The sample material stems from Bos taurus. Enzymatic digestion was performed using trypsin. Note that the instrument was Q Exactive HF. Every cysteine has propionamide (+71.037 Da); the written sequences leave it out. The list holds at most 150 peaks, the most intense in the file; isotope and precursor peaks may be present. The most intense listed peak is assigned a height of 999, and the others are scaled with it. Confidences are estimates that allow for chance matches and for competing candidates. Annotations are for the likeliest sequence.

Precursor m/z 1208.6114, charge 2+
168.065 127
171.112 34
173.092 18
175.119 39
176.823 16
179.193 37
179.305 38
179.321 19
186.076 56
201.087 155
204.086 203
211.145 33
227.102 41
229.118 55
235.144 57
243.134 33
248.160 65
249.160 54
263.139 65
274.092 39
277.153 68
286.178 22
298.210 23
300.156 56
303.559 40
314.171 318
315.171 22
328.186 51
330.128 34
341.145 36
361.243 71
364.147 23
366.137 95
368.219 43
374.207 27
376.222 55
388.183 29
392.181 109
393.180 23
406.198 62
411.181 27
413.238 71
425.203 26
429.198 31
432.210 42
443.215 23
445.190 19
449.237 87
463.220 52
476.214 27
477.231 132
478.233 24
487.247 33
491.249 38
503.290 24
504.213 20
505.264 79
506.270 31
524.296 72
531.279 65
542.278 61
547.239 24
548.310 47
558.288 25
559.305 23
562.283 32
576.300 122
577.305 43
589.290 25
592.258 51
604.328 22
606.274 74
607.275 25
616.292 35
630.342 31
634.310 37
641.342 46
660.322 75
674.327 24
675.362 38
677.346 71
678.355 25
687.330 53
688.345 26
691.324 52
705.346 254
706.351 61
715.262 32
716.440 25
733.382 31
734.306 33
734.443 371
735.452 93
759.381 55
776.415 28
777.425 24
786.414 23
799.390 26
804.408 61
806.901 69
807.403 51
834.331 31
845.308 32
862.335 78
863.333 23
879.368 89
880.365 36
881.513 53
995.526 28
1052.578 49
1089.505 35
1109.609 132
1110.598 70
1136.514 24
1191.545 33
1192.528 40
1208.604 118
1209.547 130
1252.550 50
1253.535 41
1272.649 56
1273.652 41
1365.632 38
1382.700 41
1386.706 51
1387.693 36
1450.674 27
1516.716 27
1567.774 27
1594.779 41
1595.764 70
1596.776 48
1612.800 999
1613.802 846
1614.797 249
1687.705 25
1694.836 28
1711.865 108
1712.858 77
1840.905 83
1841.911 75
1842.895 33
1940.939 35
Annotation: 248.160 y2 +TK, 361.243 y3 +L, 734.443 y6 +PLY, 881.513 y7 +F, 1052.578 y9 +GN, 1109.609 y10 +G, 1272.649 y11 +Y, 1386.706 y12 +N, 1612.800 y14 +PE, 806.901 y14^2, 1711.865 y15 +V, 1840.905 y16 +E, 201.087 b2 +AE, 314.171 b3 +L, 477.231 b4 +Y, 576.300 b5 +V, 705.346 b6 +E, 804.408 b7 +V, 716.440 y6-H2O, 1594.779 y14-H2O, 1595.764 y14-NH3, 1694.836 y15-NH3, 558.288 b5-H2O, 687.330 b6-H2O, 173.092 a2, 286.178 a3, 449.237 a4, 548.310 a5, 677.346 a6, 776.415 a7, 1208.604 prec^2, 211.145 internal PL, 227.102 internal PE, 229.118 internal VE, 235.144 internal YV-CO, 243.134 internal EL, 249.160 internal LY-CO, 263.139 internal YV, 277.153 internal LY, 328.186 internal VEV, 341.145 internal PEN, 374.207 internal PLY, 376.222 internal LYV, 388.183 internal ELY-H2O, 392.181 internal YVE, 406.198 internal ELY, 491.249 internal YVEV, 505.264 internal ELYV, 315.171 b3 M+1, 478.233 b4 M+1, 506.270 internal ELYV M+1, 577.305 b5 M+1, 678.355 a6 M+1, 706.351 b6 M+1, 735.452 y6 M+1, 777.425 a7 M+1, 807.403 y14^2 M+1, 1273.652 y11 M+1, 1596.776 y14-NH3 M+1, 1613.802 y14 M+1, 1614.797 y14 M+2, 1712.858 y15 M+1, 1841.911 y16 M+1
Peptide call: AELYVEVPENYGGNFPLYLTK
ID confidence: very strong, 99%
Modifications: none
Molecular formula: C114H166N24O34
Precursor error: +3.5 ppm
Share of listed intensity explained: 65%
Source protein: Cadherin-16 (CDH16, Q5E9G7)
Species: Bos taurus
Measured neutral mass: 2415.208 Da
Termini: one end was not made by the enzyme
Residues the ladder does not order: A1-E2, P8-E9, G13-N14, P16-Y18, T20-K21